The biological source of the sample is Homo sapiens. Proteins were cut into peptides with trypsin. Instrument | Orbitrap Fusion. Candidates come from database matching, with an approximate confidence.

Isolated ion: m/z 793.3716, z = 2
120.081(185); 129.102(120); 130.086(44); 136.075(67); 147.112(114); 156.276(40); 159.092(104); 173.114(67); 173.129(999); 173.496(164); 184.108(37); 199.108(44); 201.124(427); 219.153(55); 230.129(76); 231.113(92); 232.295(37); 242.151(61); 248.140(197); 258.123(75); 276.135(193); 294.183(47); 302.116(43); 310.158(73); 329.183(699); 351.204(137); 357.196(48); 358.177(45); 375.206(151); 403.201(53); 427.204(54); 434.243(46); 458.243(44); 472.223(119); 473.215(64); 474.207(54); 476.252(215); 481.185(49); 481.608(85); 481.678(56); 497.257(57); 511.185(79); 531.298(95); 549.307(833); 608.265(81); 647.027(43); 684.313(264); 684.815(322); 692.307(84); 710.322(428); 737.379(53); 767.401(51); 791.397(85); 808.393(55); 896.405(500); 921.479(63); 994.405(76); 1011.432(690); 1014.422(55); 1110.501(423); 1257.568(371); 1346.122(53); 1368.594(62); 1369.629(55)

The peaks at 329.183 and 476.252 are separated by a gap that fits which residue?
The gap equals 147.069 and corresponds to phenylalanine (F), which has a residue mass of 147.068.

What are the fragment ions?
* 120.081 = immonium F
* 129.102 = y1-H2O
* 130.086 = y1-NH3
* 147.112 = y1
* 159.092 = immonium W
* 173.129 = a2
* 199.108 = internal PT
* 201.124 = b2
* 242.151 = internal IQ
* 248.140 = internal QF-CO
* 276.135 = internal QF
* 294.183 = y2
* 302.116 = internal DW
* 329.183 = b3
* 351.204 = y3
* 375.206 = internal QFV
* 403.201 = internal PTGF
* 434.243 = y4-H2O
* 458.243 = b4-H2O
* 476.252 = b4
* 531.298 = y5-H2O
* 549.307 = y5
* 684.313 = y11-H2O^2+
* 684.815 = y11-H2O^2+ M+1
* 692.307 = y6-H2O
* 710.322 = y6
* 896.405 = y7
* 994.405 = y8-NH3
* 1011.432 = y8
* 1110.501 = y9
* 1257.568 = y10
* 1368.594 = y11-NH3

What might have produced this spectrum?
#1 SIQFVDWC[+58.0055]PTGFK	99%

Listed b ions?
b2, b3 and b4.

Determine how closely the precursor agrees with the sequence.
Taking 793.3714 as the calculated m/z, the error equals +0.2 ppm.

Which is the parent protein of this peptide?
Tubulin alpha-1B chain (TUBA1B, P68363), residues 340 to 352 (shared; other genes: 1).